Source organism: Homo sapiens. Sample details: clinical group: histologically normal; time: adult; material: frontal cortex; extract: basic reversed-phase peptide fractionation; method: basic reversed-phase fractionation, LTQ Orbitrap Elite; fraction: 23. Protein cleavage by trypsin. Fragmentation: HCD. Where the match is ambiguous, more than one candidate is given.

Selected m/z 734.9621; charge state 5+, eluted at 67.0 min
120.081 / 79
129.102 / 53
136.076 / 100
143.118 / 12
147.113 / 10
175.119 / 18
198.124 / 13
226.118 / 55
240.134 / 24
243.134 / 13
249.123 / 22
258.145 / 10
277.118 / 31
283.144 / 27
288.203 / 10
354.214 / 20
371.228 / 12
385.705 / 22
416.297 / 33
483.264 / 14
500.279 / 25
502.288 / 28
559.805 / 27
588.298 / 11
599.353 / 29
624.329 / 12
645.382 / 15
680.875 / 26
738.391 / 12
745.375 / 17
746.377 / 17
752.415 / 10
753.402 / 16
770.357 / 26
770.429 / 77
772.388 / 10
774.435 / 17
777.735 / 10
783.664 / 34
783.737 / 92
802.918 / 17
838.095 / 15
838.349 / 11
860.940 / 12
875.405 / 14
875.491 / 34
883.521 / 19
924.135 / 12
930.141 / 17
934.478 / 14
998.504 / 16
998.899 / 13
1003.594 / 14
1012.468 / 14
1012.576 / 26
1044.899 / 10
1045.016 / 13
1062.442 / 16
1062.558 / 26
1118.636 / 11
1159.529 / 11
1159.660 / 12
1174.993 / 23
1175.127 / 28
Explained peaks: 175.119 y(1) +R | 288.203 y(2) +I | 416.297 y(3) +K | 258.145 b(2) +KE | 371.228 b(3) +L | 385.705 b(7)(2+) | 240.134 b(2)-18 | 354.214 internal-PQK | 120.081 F immonium | 136.076 Y immonium
ID: KELEVNGIEFYPQKEFDEDLEDKTENDKIR
How sure: probable
Modifications: none
Theoretical neutral mass: 3669.7686 Da
Precursor error: +1.5 ppm
Cleavages seen: 6 of 29
Protein match: Neuronal-specific septin-3 (SEPTIN3, Q9UH03)
Location: 226-255
Organism: Homo sapiens
Neutral mass: 3669.774 Da
Order not shown by the fragments: K1-E2, E4-G7, I8-D27